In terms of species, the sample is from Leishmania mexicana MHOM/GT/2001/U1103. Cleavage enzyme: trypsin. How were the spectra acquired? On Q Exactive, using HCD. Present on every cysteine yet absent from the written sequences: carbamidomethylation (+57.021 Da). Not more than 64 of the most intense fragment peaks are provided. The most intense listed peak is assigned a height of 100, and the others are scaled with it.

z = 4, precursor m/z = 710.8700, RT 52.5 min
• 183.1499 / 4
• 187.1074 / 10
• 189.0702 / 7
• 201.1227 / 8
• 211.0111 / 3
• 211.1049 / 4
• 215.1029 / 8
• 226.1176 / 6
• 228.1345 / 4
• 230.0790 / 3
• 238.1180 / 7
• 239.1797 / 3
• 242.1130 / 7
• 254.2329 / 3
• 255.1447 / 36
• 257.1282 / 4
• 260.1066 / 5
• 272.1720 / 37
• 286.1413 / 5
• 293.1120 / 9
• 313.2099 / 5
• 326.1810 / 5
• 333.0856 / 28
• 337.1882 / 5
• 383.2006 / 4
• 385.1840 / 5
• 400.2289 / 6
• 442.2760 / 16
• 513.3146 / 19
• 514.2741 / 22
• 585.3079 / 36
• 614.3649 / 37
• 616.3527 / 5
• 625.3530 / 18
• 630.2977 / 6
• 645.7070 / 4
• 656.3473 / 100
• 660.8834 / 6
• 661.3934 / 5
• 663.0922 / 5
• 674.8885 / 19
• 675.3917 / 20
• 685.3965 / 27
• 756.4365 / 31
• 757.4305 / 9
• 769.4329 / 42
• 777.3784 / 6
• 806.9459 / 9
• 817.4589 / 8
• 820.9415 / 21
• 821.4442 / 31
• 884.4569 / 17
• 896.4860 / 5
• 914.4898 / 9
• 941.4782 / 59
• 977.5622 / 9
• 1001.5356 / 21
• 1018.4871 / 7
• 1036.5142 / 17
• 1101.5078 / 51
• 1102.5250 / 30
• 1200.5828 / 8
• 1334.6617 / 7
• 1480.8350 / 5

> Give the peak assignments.
656.3473 [y6] | 941.4782 [y9] | 1101.5078 [y10] | 769.4329 [y7] | 272.1720 [y2] | 255.1447 [y2-NH3] | 585.3079 [y5] | 821.4442 [b15^2 iso1] | 333.0856 [CGD internal] | 514.2741 [y4] | 820.9415 [b15^2] | 675.3917 [b13^2 iso1] | 674.8885 [b13^2] | 625.3530 [b12^2] | 884.4569 [y8] | 1036.5142 [b19^2] | 187.1074 [VS internal] | 977.5622 [b9-NH3] | 293.1120 [YE internal] | 1200.5828 [y11] | 400.2289 [y3] | 226.1176 [QP internal] | 286.1413 [GDI internal] | 313.2099 [b2] | 616.3527 [b12-H2O^2] | 385.1840 [AANQ internal] | 260.1066 [VC internal] | 383.2006 [y3-NH3]

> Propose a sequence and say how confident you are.
RREPLVSGVPASVYEVCGDIAANQPR
Certainty: 99%
Other contenders: none
Another precursor seems to contribute: GMIDGRFPGSLSGTAATAVAPR/3 at m/z 711.37, with 189.0702 [b2] | 442.2760 [y4] | 513.3146 [y5] | 614.3649 [y6] | 685.3965 [y7] | 756.4365 [y8] | 1001.5356 [y11]